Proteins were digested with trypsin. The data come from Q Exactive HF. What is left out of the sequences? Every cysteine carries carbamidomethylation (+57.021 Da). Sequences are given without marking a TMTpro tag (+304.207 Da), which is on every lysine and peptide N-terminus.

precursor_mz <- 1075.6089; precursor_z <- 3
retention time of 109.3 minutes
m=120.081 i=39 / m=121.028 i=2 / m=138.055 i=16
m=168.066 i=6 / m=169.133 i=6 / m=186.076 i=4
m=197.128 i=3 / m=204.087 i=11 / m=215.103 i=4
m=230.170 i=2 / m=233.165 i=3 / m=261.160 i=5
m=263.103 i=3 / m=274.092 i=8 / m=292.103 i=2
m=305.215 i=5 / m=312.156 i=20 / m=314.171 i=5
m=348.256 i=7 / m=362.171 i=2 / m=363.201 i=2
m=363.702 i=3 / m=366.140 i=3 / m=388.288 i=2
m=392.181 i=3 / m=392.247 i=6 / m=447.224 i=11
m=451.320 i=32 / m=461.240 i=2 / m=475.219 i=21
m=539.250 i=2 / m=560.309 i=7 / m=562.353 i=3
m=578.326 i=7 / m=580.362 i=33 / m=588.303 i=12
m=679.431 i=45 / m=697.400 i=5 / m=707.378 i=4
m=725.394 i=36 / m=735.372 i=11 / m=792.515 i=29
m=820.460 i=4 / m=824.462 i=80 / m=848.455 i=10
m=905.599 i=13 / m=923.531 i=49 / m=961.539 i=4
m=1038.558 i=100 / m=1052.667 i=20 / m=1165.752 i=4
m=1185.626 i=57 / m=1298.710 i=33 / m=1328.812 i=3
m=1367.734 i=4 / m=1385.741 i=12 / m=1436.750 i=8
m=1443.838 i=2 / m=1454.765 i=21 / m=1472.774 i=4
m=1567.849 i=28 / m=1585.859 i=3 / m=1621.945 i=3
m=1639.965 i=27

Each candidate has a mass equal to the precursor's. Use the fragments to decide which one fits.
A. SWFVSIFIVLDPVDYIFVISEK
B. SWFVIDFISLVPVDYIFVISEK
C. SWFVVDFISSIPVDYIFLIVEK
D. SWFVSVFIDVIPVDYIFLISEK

Best fit: C

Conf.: 99%
Peak labels: 120.081 is immonium F; 169.133 is internal PV-CO; 197.128 is internal PV; 215.103 is internal VD; 233.165 is internal FI-CO; 261.160 is internal FI; 263.103 is internal DF; 305.215 is whole tag; 312.156 is internal PVD; 314.171 is internal VVD; 362.171 is internal VDF; 392.181 is internal DYI; 392.247 is b1; 451.320 is y1; 461.240 is internal FVVD; 475.219 is internal PVDY; 539.250 is internal DYIF; 560.309 is b2-H2O; 562.353 is y2-H2O; 578.326 is b2; 580.362 is y2; 588.303 is internal PVDYI; 679.431 is y3; 697.400 is a3; 707.378 is b3-H2O; 725.394 is b3; 735.372 is internal PVDYIF; 792.515 is y4; 824.462 is b4; 905.599 is y5; 923.531 is b5; 1038.558 is b6; 1052.667 is y6; 1165.752 is y7; 1185.626 is b7; 1298.710 is b8; 1328.812 is y8; 1367.734 is b9-H2O; 1385.741 is b9; 1443.838 is y9; 1454.765 is b10-H2O; 1472.774 is b10; 1567.849 is b11-H2O; 1585.859 is b11; 1621.945 is y11-H2O; 1639.965 is y11